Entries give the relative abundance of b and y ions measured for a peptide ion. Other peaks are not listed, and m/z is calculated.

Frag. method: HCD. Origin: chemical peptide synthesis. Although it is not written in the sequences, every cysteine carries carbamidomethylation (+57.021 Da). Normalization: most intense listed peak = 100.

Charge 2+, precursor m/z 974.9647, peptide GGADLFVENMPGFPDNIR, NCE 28
[175.119 3] "y1",
[288.203 1] "y2",
[301.114 7] "b4",
[402.246 6] "y3",
[414.198 9] "b5",
[517.273 1] "y4",
[561.267 11] "b6",
[614.326 42] "y5",
[660.335 9] "b7",
[761.394 5] "y6",
[789.378 5] "b8",
[818.416 6] "y7",
[903.421 4] "b9",
[915.468 100] "y8",
[1034.461 12] "b10",
[1046.509 15] "y9",
[1160.552 18] "y10",
[1289.594 28] "y11",
[1335.604 3] "b13",
[1388.663 18] "y12",
[1535.731 7] "y13"

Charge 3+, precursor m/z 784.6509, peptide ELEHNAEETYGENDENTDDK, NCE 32
[147.113 11] "y1",
[243.134 4] "b2",
[262.140 37] "y2",
[372.177 2] "b3",
[377.167 23] "y3",
[412.183 5] "b7++",
[475.689 2] "y8++",
[476.704 6] "b8++",
[478.214 30] "y4",
[509.235 21] "b4",
[527.228 6] "b9++",
[592.257 46] "y5",
[623.278 21] "b5",
[650.252 4] "y11++",
[694.315 38] "b6",
[721.300 39] "y6",
[823.358 46] "b7",
[836.327 38] "y7",
[950.370 62] "y8",
[952.401 53] "b8",
[1053.448 39] "b9",
[1079.412 20] "y9",
[1136.434 100] "y10",
[1216.512 6] "b10",
[1273.533 8] "b11",
[1299.497 17] "y11",
[1400.545 3] "y12",
[1402.576 5] "b12"

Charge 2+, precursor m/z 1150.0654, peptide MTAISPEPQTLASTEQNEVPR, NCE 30
[175.119 9] "y1",
[233.095 20] "b2",
[272.172 75] "y2",
[304.133 72] "b3",
[371.240 25] "y3",
[417.217 27] "b4",
[500.283 4] "y4",
[504.249 33] "b5",
[614.326 17] "y5",
[730.344 13] "b7",
[742.384 20] "y6",
[785.397 93] "y14++",
[871.427 20] "y7",
[898.445 33] "y16++",
[941.961 37] "y17++",
[972.474 29] "y8",
[1059.506 82] "y9",
[1130.544 95] "y10",
[1243.628 37] "y11",
[1344.675 38] "y12",
[1472.734 3] "y13",
[1569.787 100] "y14",
[1698.829 3] "y15",
[1795.882 46] "y16",
[1882.914 15] "y17"

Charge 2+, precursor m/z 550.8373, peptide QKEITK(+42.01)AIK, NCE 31
[147.113 35] "y1",
[257.161 12] "b2",
[260.197 15] "y2",
[331.234 14] "y3",
[358.239 2] "y6++",
[385.724 5] "b6++",
[386.203 6] "b3",
[421.243 4] "b7++",
[477.785 22] "b8++",
[499.287 5] "b4",
[501.340 13] "y4",
[600.335 4] "b5",
[602.387 33] "y5",
[715.471 31] "y6",
[770.441 10] "b6",
[841.478 29] "b7",
[844.514 100] "y7",
[954.562 23] "b8"